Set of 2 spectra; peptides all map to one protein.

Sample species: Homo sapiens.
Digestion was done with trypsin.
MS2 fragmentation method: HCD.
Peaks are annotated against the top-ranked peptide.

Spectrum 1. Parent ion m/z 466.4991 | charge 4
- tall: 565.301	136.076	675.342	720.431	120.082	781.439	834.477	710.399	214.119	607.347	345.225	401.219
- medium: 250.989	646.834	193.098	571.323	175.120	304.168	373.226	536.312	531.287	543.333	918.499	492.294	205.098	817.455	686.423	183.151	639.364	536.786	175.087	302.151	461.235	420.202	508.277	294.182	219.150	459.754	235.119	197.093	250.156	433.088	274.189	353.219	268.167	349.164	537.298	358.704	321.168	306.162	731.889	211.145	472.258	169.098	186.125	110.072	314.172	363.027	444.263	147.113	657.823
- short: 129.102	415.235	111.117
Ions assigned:
ion	m/z
y1	175.12
y2	274.19
y3	345.23
y4	492.29
y5	639.36
y6	710.40
y7	781.44
y8	918.50
y8++	459.75
y9++	508.28
y10++	536.79
y11++	565.30
y12++	646.83
y13++	675.34
y14++	731.89
b2	205.10
b3	304.17
b4	401.22
b6	571.32
a4	373.23
a6	543.33
int PL-CO	183.15
int PL	211.15
int PH	235.12
int PLG	268.17
int GGPH	349.16
Imm-H	110.07
Imm-F	120.08
Imm-Y	136.08
Top candidate: FGVPLGYGGPHAAFFAVR, almost certain, 99%

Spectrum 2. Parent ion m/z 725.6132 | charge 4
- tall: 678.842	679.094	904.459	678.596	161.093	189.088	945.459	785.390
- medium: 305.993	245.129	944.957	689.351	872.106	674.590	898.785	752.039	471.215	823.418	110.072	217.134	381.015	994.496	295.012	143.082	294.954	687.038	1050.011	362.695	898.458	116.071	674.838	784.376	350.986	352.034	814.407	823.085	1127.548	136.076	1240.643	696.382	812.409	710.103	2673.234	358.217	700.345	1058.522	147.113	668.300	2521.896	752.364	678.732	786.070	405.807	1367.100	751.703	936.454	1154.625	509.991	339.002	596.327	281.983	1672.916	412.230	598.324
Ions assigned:
ion	m/z
y1	147.11
y5	696.38
y10	1240.64
y11++	689.35
y13++	814.41
y15++	944.96
y16++	994.50
y17++	1058.52
y18+++	751.70
y19+++	785.39
y20+++	823.09
y21+++	872.11
y22+++	904.46
y22++++	678.60
b2	189.09
y15-NH3++	936.45
y17-NH3++	1050.01
a2	161.09
int PFL	358.22
Imm-H	110.07
Imm-Y	136.08
y22++++ M+1	678.84
y22++++ M+2	679.09
y20+++ M+1	823.42
y15++ M+1	945.46
Top candidate: TSPFLTHQVFNSYHSETNIVRYMK, almost certain, 99%

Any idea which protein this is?
Glycine dehydrogenase (decarboxylating), mitochondrial (GLDC, P23378).

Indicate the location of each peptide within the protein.
FGVPLGYGGPHAAFFAVR (320-337), TSPFLTHQVFNSYHSETNIVRYMK (516-539).

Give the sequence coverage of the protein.
Out of 1020 residues, 42; that is 4%.